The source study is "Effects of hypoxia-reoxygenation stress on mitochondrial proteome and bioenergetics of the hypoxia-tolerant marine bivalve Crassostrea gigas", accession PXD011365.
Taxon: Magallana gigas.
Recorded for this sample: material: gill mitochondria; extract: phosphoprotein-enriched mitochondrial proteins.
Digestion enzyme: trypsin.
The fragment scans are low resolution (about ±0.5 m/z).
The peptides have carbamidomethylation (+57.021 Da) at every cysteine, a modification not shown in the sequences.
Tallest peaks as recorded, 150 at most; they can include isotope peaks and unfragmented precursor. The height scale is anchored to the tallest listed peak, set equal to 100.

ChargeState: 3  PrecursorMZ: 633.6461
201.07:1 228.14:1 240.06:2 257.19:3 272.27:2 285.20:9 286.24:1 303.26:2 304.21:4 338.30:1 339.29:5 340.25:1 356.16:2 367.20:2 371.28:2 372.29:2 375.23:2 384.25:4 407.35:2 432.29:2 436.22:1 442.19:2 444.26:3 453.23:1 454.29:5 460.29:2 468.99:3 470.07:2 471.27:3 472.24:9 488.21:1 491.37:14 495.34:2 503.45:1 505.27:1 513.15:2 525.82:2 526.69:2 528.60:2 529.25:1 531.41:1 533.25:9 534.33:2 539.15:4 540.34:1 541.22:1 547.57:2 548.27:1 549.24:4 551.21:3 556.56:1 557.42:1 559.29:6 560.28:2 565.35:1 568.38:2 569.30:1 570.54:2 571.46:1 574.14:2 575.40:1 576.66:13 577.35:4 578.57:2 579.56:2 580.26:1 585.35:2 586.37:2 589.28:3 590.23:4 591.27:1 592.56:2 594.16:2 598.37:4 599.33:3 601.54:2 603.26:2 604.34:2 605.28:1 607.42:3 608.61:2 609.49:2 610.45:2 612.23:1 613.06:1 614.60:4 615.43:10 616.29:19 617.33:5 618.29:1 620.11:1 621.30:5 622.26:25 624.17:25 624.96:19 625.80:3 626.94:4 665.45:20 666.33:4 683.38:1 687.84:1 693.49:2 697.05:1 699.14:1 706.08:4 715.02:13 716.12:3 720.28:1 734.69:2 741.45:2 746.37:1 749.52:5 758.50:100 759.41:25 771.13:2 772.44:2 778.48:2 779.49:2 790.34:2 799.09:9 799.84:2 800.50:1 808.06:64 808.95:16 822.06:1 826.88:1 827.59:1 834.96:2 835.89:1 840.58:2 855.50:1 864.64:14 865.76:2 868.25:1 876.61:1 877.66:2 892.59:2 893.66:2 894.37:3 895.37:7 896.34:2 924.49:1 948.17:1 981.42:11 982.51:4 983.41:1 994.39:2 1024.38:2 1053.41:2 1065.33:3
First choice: GNLVSVSADHSREEDGVK
How sure: 99%
Close rivals: none
Cleavages seen: 8 of 17
Measured neutral mass: 1897.916 Da
Peak assignments: 257.19 a3, 285.20 b3, 303.26 y3, 384.25 b4, 471.27 b5, 533.25 b15^3+ or y15-H2O^3+, 576.66 y16^3+, 622.26 y11^2+, 665.45 y12^2+, 715.02 y13^2+, 741.45 b14^2+, 758.50 y14^2+, 799.09 b15^2+ or y15-H2O^2+, 808.06 y15^2+, 864.64 y16^2+